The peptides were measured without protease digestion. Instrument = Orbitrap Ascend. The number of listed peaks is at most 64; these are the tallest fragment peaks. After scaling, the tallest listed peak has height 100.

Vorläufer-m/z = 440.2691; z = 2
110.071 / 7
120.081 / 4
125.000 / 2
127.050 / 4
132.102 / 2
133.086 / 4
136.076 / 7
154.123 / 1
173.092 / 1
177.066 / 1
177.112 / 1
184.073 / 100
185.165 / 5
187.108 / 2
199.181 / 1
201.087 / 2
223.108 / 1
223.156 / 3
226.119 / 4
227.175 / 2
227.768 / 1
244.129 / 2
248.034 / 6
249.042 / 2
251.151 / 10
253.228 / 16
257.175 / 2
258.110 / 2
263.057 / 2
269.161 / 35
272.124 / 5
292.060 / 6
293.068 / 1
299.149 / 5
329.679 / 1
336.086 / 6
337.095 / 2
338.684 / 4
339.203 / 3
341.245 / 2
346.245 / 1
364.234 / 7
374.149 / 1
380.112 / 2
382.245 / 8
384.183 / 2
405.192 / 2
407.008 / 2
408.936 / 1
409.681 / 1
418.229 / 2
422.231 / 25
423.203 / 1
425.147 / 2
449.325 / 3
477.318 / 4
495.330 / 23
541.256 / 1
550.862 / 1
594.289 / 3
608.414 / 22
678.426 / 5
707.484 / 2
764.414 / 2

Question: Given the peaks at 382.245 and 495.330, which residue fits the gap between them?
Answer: A residue mass of 113.084, that of leucine or isoleucine (L/I), matches the observed gap of 113.085.

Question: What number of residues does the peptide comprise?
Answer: Residue count: 8.

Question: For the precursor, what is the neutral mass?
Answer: 878.524 Da, found by subtracting 1.00728 from the m/z and multiplying the difference by 2.

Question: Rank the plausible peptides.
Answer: {"GDVILIHL": "very strong, 99%"}

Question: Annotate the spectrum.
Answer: 132.102 y1+ +L, 269.161 y2+ +H, 382.245 y3+ +I, 495.330 y4+ +L, 608.414 y5+ +I, 707.484 y6+ +V, 272.124 b3+ +GDV, 251.151 y2-H2O+, 364.234 y3-H2O+, 477.318 y4-H2O+, 244.129 a3+, 110.071 H immonium